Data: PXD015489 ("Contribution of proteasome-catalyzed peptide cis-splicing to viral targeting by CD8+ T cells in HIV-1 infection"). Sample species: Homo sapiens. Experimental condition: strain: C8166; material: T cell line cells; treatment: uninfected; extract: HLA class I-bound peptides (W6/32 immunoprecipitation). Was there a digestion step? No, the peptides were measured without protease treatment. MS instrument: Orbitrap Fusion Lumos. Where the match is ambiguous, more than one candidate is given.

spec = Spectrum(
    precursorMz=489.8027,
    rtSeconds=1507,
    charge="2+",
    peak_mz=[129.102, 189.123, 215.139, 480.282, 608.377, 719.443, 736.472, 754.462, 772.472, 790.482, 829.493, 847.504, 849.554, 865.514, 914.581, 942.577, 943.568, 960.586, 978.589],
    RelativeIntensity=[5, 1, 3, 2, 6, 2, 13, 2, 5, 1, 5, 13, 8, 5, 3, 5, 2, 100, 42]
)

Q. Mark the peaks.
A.
189.123 → y2
480.282 → y4
608.377 → y5
736.472 → y6
849.554 → y7
790.482 → b6
847.504 → b7
719.443 → y6-NH3
772.472 → b6-H2O
829.493 → b7-H2O
215.139 → a2

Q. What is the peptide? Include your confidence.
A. ELKKKYGI
Probability correct: 0.99

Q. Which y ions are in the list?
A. y2, y4, y5, y6 and y7.

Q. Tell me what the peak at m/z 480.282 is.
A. Peak m/z 480.282 -> y4: the last 4 residues (KYGI), charge 1+.